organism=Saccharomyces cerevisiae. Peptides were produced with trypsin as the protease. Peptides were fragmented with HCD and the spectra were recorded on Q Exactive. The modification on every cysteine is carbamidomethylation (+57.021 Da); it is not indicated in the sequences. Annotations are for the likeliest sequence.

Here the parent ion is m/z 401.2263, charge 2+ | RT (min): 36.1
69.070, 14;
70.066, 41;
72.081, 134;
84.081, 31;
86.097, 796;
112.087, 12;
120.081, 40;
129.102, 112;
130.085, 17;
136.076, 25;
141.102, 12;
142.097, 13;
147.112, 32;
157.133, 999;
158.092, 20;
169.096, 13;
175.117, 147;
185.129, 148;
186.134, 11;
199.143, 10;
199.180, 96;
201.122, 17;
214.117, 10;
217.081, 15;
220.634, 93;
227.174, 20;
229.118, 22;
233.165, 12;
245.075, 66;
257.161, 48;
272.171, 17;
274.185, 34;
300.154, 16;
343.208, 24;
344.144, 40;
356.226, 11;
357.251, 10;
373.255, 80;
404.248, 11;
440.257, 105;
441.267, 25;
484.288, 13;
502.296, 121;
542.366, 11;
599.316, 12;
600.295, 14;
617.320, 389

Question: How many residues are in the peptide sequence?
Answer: A total of 7 residues.

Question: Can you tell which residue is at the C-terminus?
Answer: Arginine, symbol R.

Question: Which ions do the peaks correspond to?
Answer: 175.117 -> y1+ +R; 274.185 -> y2+ +V; 373.255 -> y3+ +V; 502.296 -> y4+ +E; 617.320 -> y5+ +D; 185.129 -> b2+ +AI; 300.154 -> b3+ +D; 158.092 -> y1-NH3+; 257.161 -> y2-NH3+; 356.226 -> y3-NH3+; 484.288 -> y4-H2O+; 599.316 -> y5-H2O+; 600.295 -> y5-NH3+; 157.133 -> a2+; 199.143 -> int. VV; 201.122 -> int. ID-CO; 217.081 -> int. DE-CO; 229.118 -> int. ID; 245.075 -> int. DE; 344.144 -> int. DEV; 72.081 -> immonium V; 86.097 -> immonium L/I; 112.087 -> immonium R-NH3; 186.134 -> b2+ isotope

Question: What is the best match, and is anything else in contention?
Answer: AIDEVVR, 99%

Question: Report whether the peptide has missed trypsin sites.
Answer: None.